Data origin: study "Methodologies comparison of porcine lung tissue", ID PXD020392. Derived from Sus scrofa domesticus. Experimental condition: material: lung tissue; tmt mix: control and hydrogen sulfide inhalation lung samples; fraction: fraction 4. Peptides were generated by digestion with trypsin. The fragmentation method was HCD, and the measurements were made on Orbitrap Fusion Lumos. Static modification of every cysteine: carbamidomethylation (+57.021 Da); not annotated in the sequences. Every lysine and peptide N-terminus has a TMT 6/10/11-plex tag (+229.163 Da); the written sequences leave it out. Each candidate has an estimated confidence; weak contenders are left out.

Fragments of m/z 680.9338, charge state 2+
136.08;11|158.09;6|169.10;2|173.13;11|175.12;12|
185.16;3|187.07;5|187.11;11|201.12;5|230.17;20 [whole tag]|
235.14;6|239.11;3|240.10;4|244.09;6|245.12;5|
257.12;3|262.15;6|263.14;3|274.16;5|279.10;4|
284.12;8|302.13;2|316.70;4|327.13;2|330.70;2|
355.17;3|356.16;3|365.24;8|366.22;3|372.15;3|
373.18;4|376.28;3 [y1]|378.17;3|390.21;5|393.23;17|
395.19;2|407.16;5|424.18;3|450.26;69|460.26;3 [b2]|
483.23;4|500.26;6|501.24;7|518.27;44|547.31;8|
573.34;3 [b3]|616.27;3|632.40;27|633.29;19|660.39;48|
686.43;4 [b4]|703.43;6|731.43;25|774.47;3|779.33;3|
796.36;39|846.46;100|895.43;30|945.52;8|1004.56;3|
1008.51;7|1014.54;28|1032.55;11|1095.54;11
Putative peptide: ETILWIK (about even, 60%); alternatively TRVAGGGKR via the M+1 peak (less likely, 10%)
More than one sequence is compatible with the scan.
Probable co-eluting peptide: YGPIADVSIVYDQQSR (3+, m/z 680.69): y1 175.12, y2 262.15, y3 390.21, b2 450.26, y4 518.27, b3 547.31, y5 633.29, b4 660.39, b5 731.43, y6 796.36, b6 846.46, y7 895.43, b7 945.52, y8 1008.51, b8 1032.55, y9 1095.54